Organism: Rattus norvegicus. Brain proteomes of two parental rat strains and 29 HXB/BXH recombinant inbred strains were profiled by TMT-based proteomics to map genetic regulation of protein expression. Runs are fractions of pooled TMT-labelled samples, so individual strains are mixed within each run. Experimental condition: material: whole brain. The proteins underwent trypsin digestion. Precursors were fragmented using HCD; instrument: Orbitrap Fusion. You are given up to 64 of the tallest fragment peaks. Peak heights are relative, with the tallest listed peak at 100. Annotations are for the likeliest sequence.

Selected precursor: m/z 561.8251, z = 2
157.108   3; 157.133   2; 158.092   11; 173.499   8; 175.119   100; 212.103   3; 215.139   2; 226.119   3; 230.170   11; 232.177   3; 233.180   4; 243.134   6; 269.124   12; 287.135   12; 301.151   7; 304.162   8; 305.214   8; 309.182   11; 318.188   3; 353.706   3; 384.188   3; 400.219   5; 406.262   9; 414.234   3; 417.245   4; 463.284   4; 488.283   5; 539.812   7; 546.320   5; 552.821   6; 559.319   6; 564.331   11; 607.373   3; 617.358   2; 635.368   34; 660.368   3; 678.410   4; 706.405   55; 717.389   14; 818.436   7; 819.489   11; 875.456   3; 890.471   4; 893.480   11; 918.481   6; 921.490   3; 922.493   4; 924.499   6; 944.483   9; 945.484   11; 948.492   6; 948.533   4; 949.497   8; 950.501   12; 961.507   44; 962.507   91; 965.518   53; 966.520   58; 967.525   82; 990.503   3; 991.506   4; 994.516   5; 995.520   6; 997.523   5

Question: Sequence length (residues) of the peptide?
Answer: Residue count: 8.

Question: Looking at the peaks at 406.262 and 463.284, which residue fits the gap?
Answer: Gap of 57.022 observed, consistent with residue mass 57.021 for glycine (G).

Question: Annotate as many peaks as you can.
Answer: 175.12: y1, 304.16: y2, 417.25: y3, 488.28: y4, 559.32: y5, 660.37: y6, 717.39: y7, 406.26: b1, 463.28: b2, 564.33: b3, 635.37: b4, 706.41: b5, 819.49: b6, 948.53: b7, 157.11: y1-H2O, 158.09: y1-NH3, 287.14: y2-NH3, 400.22: y3-NH3, 546.32: b3-H2O, 617.36: b4-H2O, 607.37: a4, 678.41: a5, 552.82: precursor-H2O++, 301.15: int GTAA, 305.21: intact tag

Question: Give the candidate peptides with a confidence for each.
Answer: [TMTpro]-TGTAAIER - very strong

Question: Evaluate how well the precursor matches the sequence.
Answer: Error in ppm: -0.8 (calculated m/z 561.8255).